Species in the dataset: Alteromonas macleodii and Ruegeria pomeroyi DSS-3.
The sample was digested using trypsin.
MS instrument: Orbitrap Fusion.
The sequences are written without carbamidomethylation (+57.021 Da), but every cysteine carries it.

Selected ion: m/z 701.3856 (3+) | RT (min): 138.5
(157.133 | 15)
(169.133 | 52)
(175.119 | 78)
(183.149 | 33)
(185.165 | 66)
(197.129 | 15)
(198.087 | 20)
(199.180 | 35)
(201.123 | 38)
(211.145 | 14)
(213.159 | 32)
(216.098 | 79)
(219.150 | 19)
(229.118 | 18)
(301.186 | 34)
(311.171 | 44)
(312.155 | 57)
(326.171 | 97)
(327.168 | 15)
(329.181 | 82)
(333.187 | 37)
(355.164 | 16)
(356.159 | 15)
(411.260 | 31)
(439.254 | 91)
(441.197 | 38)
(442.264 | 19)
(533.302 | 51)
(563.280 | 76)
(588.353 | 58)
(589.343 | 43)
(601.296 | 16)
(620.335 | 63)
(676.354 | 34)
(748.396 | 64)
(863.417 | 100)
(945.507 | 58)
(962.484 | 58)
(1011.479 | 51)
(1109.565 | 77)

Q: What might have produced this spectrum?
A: NTLIPLDLIFVDQSGTVTR
Confidence: 0.99

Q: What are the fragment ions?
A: 175.119 y1 | 533.302 y5 | 620.335 y6 | 748.396 y7 | 863.417 y8 | 962.484 y9 | 1109.565 y10 | 216.098 b2 | 329.181 b3 | 442.264 b4 | 198.087 b2-H2O | 311.171 b3-H2O | 312.155 b3-NH3 | 301.186 a3 | 183.149 internal IP-CO | 201.123 internal TV | 211.145 internal IP | 229.118 internal LD | 326.171 internal PLD | 439.254 internal IPLD